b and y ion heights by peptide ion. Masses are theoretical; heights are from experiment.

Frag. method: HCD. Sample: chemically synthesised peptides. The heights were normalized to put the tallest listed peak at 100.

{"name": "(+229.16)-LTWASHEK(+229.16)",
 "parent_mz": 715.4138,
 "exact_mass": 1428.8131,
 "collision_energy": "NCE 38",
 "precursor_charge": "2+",
 "mz_values": [343.2543, 365.2083, 376.2757, 400.7268, 444.3019, 493.7665, 505.3183, 544.2903, 630.3813, 642.3773, 729.4092, 788.4504, 800.4464, 925.5093, 986.5257, 1054.5519, 1087.5734],
 "intensity_values": [100, 7, 92, 4, 82, 4, 75, 11, 50, 57, 72, 46, 59, 22, 37, 19, 46],
 "ann": ["b1", "y4^2", "y1", "y5^2", "b2", "y6^2", "y2", "y7^2", "b3", "y3", "y4", "b5", "y5", "b6", "y6", "b7", "y7"]}

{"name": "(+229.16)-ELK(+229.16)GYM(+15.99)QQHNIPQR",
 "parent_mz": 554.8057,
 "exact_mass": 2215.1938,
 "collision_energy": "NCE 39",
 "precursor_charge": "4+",
 "mz_values": [175.1190, 200.6188, 303.1775, 359.2128, 382.7117, 400.2303, 415.2810, 443.7917, 472.2969, 513.3143, 525.3234, 530.6219, 568.6362, 598.8411, 606.3309, 627.3573, 662.8704, 726.8997, 764.4162, 892.4748, 1020.5333, 1021.5483],
 "intensity_values": [40, 2, 5, 9, 20, 100, 15, 49, 4, 39, 82, 6, 13, 23, 3, 64, 13, 11, 26, 4, 1, 1],
 "ann": ["y1", "y3^2", "y2", "b1", "y6^2", "y3", "b3^2", "b4^2", "b2", "y4", "b5^2", "b9^3", "b10^3", "b6^2", "b11^3", "y5", "b7^2", "b8^2", "y6", "y7", "y8", "b13^2"]}

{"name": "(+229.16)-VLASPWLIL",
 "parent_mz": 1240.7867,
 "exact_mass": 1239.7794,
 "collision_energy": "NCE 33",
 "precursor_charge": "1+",
 "mz_values": [329.2386, 442.3227, 513.3598, 600.3918, 641.4021, 697.4446, 728.4341, 883.5239, 996.6080, 1109.6920],
 "intensity_values": [34, 42, 67, 100, 7, 3, 2, 40, 44, 19],
 "ann": ["b1", "b2", "b3", "b4", "y5", "b5", "y6", "b6", "b7", "b8"]}

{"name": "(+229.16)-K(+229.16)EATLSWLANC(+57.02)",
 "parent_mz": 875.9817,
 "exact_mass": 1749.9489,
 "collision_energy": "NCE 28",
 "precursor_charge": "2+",
 "mz_values": [179.0485, 293.0914, 364.1285, 477.2126, 501.3234, 544.8394, 587.4281, 637.8791, 663.2919, 694.4211, 716.4707, 729.9397, 750.3239, 786.9611, 888.5555, 1001.6395, 1088.6716, 1274.7509, 1387.8350, 1458.8721],
 "intensity_values": [19, 42, 21, 10, 8, 22, 5, 56, 4, 100, 5, 95, 2, 59, 4, 8, 9, 8, 11, 9],
 "ann": ["y1", "y2", "y3", "y4", "b5^2", "b6^2", "b1", "b7^2", "y5", "b8^2", "b2", "b9^2", "y6", "b10^2", "b4", "b5", "b6", "b7", "b8", "b9"]}